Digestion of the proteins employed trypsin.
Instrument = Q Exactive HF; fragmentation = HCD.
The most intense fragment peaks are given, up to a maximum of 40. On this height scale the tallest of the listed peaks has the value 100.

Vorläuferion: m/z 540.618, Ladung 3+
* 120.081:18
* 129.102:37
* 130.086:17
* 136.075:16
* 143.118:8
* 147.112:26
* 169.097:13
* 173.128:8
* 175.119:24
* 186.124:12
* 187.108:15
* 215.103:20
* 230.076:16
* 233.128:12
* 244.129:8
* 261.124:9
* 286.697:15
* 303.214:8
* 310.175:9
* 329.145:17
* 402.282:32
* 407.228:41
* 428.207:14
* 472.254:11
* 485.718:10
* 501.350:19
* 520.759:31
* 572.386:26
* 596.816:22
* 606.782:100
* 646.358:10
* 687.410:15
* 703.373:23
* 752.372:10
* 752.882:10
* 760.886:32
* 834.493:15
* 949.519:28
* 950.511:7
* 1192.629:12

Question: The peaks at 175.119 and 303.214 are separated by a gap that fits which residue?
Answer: The spacing comes out at 128.095. That corresponds to lysine (K), residue mass 128.095.

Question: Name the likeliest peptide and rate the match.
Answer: VDNVDKDFDAVVKR (0.99)

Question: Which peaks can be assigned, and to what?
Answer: immonium F at 120.081, y1 at 175.119, a2 at 187.108, b2 at 215.103, int(DN) at 230.076, int(DK) at 244.129, y5++ at 286.697, y2 at 303.214, b3 at 329.145, y3 at 402.282, y4 at 501.350, y5 at 572.386, y10++ at 596.816, y11++ at 646.358, y6 at 687.410, y12++ at 703.373, y13-NH3++ at 752.372, y13++ at 760.886, y10 at 1192.629

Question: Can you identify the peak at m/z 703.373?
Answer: The peak at m/z 703.373 belongs to y12++, i.e. the last 12 residues (NVDKDFDAVVKR), charge 2+.

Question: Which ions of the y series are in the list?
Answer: y1, y2, y3, y4, y5, y6, y10, y11, y12 and y13.

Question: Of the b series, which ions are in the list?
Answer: b2 and b3.

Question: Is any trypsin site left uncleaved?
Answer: Missed sites: 2, after K6 and K13.